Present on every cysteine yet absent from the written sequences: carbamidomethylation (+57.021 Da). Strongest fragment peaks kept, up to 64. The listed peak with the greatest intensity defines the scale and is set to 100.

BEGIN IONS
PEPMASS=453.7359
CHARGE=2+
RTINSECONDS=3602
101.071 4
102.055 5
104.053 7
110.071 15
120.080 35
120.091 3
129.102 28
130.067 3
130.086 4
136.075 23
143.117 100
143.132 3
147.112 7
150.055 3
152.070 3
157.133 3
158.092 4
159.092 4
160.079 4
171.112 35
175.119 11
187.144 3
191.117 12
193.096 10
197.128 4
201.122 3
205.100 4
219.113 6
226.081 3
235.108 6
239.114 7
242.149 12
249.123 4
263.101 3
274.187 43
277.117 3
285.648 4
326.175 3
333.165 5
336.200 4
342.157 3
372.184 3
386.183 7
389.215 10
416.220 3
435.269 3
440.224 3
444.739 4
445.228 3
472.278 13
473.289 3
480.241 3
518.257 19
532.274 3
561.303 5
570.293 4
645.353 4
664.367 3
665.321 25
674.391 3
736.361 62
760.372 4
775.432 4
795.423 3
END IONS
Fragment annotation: 175.119 [y1], 274.187 [y2], 665.321 [y5], 333.165 [y5 2+], 736.361 [y6], 171.112 [b2], 242.149 [b3], 389.215 [b4], 518.257 [b5], 158.092 [y1-NH3], 372.184 [y3-NH3], 416.220 [y7-H2O 2+], 143.117 [a2], 191.117 [int AF-CO], 219.113 [int AF], 249.123 [int FE-CO], 277.117 [int FE], 102.055 [immonium E], 120.080 [immonium F]
Top hit: GIAFEDVR [very high]
Mods: none; Formula: C40H63N11O13; Monoisotopic mass: 905.4607 Da; Precursor mass error: -3.8 ppm; Residues whose order the peaks leave open: G1-I2

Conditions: Material from Cricetulus griseus was analysed. Conditions of this sample: strain: CHO-K1 (monoclonal antibody producing); material: cells; medium: SFM-II; treatment: temperature shift to 31 °C. Peptides were generated by digestion with trypsin. MS2 spectra: HCD, acquired on Orbitrap Eclipse.